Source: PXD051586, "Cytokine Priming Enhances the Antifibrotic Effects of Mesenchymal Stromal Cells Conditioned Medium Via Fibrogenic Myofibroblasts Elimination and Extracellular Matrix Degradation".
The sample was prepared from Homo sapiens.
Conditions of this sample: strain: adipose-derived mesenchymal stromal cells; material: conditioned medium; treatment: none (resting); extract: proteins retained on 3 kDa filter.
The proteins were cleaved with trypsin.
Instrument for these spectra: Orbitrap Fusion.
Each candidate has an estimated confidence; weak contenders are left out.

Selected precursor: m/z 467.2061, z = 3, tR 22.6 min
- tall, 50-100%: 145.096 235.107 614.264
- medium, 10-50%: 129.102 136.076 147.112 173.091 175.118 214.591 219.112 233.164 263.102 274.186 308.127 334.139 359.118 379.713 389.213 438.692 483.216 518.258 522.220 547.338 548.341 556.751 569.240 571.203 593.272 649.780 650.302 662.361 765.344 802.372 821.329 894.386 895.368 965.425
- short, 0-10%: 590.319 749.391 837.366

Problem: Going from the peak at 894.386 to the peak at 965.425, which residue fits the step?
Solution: gap=71.039; residue=alanine (A); residue mass=71.037

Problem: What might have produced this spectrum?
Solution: TADFAEDKDVC[+58.0055]K (prob. 0.99)

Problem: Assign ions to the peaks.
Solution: 147.112 is y1+ +K | 308.127 is y2+ +C[+58.0055] | 522.220 is y4+ +DV | 765.344 is y6+ +DK | 894.386 is y7+ +E | 965.425 is y8+ +A | 483.216 is y8++ | 556.751 is y9++ +F | 614.264 is y10++ +D | 649.780 is y11++ +A | 173.091 is b2+ +TA | 129.102 is y1-H2O+ | 438.692 is y7-H2O++ | 145.096 is a2+ | 219.112 is internal-FA | 235.107 is internal-DF-CO | 263.102 is internal-DF | 334.139 is internal-ADF

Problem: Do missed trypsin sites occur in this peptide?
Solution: Missed cleavages: 1; C-terminal to K8.

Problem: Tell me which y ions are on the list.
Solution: y1, y2, y4, y6, y7, y8, y9, y10 and y11.